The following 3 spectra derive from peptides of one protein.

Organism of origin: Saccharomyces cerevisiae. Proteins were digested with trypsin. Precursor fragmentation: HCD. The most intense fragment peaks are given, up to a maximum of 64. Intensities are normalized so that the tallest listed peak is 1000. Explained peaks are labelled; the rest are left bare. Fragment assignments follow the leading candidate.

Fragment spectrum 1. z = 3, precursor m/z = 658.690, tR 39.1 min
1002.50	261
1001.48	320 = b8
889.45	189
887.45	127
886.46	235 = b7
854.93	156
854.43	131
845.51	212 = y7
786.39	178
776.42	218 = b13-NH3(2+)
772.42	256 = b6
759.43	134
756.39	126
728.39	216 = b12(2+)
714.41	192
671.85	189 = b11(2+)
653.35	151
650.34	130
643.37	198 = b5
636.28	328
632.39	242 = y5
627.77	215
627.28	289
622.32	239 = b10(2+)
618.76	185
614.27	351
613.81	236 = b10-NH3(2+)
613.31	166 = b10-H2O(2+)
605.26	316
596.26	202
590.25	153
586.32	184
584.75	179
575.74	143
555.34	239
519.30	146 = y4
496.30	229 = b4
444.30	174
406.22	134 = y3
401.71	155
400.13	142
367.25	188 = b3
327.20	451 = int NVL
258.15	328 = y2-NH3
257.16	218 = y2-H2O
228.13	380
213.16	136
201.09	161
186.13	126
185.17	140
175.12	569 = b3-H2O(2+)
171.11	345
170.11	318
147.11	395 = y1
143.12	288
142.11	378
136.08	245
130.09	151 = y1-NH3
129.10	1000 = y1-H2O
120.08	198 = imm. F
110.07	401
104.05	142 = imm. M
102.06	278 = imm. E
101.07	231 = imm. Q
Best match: RPIEFENDKNVLLMQK (confident)

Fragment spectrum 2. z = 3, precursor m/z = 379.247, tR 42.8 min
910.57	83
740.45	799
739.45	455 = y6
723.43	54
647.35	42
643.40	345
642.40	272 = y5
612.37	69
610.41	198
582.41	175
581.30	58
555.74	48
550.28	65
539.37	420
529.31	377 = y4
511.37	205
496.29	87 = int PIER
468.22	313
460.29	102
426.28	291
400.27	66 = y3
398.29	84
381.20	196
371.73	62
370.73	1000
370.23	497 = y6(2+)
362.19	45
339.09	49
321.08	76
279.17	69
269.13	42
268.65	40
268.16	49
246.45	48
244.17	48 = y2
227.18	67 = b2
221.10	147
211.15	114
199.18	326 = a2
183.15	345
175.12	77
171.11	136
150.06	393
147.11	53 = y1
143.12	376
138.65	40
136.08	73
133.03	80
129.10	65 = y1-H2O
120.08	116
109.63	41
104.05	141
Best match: ILGLPIERPK (confident)

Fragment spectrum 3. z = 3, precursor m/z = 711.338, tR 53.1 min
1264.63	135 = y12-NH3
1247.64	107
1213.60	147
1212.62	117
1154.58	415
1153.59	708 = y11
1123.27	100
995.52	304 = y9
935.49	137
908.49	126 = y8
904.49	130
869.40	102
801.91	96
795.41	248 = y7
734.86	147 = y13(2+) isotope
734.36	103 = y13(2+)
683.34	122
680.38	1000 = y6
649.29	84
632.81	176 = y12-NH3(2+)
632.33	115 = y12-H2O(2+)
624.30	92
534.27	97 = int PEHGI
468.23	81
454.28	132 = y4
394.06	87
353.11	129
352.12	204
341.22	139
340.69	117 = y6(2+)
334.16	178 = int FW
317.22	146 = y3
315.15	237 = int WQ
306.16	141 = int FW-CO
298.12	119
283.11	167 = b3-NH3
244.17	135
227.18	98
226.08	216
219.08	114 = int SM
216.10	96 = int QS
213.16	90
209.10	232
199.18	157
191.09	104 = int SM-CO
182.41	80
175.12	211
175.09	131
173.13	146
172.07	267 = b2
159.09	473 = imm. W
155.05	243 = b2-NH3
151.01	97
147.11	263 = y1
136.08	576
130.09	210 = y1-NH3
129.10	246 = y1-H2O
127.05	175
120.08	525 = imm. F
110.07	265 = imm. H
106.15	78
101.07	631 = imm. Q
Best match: GNQSMFWQGTSLDPEHGIK (confident)

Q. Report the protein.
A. Citrate synthase 3, mitochondrial (CIT3, P43635).

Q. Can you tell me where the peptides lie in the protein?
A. GNQSMFWQGTSLDPEHGIK (70-88), RPIEFENDKNVLLMQK (381-396), ILGLPIERPK (458-467).

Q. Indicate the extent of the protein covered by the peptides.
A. They cover 45 of 486 residues (9%).